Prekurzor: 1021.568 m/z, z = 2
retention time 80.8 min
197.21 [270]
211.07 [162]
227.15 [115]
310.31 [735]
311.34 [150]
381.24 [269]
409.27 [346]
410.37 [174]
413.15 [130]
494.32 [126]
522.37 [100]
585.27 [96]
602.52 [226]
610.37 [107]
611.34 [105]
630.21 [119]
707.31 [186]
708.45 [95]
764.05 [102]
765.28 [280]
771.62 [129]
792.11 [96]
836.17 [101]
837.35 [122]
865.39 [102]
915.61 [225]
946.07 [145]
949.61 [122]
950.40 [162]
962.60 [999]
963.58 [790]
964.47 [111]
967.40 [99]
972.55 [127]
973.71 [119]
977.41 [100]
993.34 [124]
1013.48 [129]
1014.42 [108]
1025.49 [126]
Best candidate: VPIVIQDDSLPTGPPPQIR
Estimated probability: 0.99
Molecular formula: C92H152N24O28
Calculated mass: 2041.1208 Da
Matched intensity: 50%
Bond coverage: 10 of 18
Residues whose order the peaks leave open: V1-P2, Q6-D7, D8-S9, T12-G13, P15-R19
Assignments:
  197.21 b2
  310.31 b3
  381.24 a4
  409.27 b4
  494.32 a5
  522.37 b5
  610.37 y5
  707.31 y6
  708.45 y6 M+1
  765.28 b7
  865.39 y8
  949.61 b9-H2O
  950.40 b9-NH3
  962.60 y9
  967.40 b9

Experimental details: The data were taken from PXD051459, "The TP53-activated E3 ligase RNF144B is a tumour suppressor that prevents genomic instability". Source species: Mus musculus. Recorded for this sample: material: oncogene-expressing (E1A, HRas G12V) mouse embryonic fibroblasts; genotype: control shRNA (Renilla); medium: DMEM with 10% FBS. Cleavage enzyme: trypsin. Spectra were acquired by HCD fragmentation; the instrument was Orbitrap Eclipse. Fragment tolerance: 0.5 m/z.